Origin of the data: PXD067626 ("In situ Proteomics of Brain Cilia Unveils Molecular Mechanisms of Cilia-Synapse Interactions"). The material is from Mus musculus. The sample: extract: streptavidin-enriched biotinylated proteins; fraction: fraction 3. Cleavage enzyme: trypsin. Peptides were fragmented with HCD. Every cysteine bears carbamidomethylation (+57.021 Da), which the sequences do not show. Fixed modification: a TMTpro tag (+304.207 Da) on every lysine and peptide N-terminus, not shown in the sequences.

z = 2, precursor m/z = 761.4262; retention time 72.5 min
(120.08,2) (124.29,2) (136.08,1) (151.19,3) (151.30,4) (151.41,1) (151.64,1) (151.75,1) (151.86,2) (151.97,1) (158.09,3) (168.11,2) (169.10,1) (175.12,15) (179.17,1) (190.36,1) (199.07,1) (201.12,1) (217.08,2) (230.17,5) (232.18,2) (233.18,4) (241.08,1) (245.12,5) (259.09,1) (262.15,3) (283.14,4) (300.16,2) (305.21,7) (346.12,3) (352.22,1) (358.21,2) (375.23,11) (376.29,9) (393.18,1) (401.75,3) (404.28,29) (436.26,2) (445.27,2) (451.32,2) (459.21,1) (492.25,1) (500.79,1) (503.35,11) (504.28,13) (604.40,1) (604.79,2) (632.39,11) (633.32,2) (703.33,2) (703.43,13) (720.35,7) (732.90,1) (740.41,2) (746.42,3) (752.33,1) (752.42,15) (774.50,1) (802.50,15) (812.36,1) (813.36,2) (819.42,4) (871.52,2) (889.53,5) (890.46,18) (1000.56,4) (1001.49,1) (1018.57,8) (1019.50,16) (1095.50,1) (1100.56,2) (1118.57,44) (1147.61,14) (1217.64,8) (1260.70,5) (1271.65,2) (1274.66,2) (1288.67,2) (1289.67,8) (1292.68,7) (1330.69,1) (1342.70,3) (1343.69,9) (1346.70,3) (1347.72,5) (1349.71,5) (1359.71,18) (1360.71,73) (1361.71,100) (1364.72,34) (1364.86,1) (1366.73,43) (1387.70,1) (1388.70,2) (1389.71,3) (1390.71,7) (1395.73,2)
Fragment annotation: y10 = 1118.57, b1 = 404.28, y8 = 890.46, y9 = 1019.50, b5 = 802.50, y1 = 175.12, p-H2O++ = 752.42, b8 = 1147.61, b4 = 703.43, y4 = 504.28, b3 = 632.39, y3 = 375.23, b2 = 503.35, a1 = 376.29, b7 = 1018.57, y6 = 720.35, tag ion = 305.21, b6 = 889.53, y2-NH3 = 245.12, b9 = 1260.70, y7 = 819.42, b7-H2O = 1000.56, SEE internal = 346.12, y1-NH3 = 158.09, y2 = 262.15, y5 = 633.32, y10-H2O = 1100.56, y3-NH3 = 358.21, SE internal = 217.08, y6-NH3 = 703.33, VEA internal = 300.16, b6-H2O = 871.52, a5 = 774.50, y9-H2O = 1001.49, EE-H2O internal = 241.08, LS internal = 201.12, a3 = 604.40, EE internal = 259.09, SE-H2O internal = 199.07, SEEL internal = 459.21
Sequences that fit:
- VVEAVSEELSR: 99%
PTMs: only the fixed ones
Chemical formula: C59[13C]7H113N15[15N]2O23
Error: +0.5 ppm
Backbone bonds with an ion: 10 of 10
Protein: Exocyst complex component 2 (Exoc2, Q9D4H1)
Residues: 828-838
Residues whose order the peaks leave open: none